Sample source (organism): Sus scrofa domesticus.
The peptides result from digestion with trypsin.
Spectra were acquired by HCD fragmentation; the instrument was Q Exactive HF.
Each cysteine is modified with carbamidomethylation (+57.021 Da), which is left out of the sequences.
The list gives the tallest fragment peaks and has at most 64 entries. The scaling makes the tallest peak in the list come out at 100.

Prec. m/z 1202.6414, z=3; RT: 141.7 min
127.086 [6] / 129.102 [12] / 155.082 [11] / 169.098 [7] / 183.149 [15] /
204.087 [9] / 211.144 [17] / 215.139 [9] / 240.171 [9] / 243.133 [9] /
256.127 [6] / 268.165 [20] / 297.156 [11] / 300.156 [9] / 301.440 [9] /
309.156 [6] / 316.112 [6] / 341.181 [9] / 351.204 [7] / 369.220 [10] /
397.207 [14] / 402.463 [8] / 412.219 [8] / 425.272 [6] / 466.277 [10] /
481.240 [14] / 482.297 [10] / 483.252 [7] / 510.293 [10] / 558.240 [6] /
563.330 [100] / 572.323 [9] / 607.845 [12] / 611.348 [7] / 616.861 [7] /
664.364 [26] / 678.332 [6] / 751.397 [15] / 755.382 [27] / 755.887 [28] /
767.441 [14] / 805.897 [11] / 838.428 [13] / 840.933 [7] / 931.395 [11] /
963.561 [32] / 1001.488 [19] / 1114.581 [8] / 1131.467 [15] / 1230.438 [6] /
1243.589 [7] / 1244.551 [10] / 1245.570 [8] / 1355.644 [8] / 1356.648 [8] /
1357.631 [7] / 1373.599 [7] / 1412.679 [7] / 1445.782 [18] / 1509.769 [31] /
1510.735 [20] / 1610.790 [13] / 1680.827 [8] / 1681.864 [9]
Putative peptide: KPAAGLSAAPVPTAAAAPSPAGAPLLDFGNDFVPPPPR - toss-up
Precursor neutral mass: 3604.902 Da
Fragment assignments:
* 256.127 = int(APS)
* 268.165 = int(APV)
* 297.156 = int(PAAG)
* 341.181 = int(PTAA)
* 351.204 = b4-NH3
* 369.220 = y3
* 412.219 = int(PTAAA)
* 466.277 = y4
* 481.240 = int(PSPAGA)
* 563.330 = y5
* 572.323 = b13-H2O^2
* 607.845 = b14-H2O^2
* 616.861 = b14^2
* 767.441 = b9
* 840.933 = y15^2
* 963.561 = b11
* 1357.631 = y12
* 1681.864 = y36-H2O^2